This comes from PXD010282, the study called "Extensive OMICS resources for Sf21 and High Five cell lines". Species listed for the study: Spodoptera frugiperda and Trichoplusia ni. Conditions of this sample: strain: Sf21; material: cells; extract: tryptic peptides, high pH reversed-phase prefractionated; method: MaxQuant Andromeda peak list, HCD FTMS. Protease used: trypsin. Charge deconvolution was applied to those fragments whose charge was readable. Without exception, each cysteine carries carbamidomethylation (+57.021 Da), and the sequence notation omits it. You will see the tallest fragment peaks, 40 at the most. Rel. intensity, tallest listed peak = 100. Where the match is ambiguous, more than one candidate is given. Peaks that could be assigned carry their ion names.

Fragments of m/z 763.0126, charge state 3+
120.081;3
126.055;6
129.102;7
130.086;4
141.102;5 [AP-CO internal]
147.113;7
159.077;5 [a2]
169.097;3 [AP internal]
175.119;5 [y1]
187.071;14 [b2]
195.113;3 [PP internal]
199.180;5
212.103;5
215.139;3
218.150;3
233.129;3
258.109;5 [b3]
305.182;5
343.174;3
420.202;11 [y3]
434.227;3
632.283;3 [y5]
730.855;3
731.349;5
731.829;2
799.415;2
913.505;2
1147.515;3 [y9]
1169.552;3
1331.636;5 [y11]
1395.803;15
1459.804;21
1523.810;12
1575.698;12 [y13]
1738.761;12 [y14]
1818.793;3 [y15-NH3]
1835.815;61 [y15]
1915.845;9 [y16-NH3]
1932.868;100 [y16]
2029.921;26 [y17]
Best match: GEAPPPYDEAIAQCRPDNMR, probability 99%
Chemical formula: C95H147N29O33S2
Precursor mass error: +0.1 ppm
Bond coverage: 11 of 19
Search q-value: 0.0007
Measured neutral mass: 2286.016 Da
Order not shown by the fragments: G1-E2, D8-E9, A10-I11, A12-R15, P16-D17, N18-M19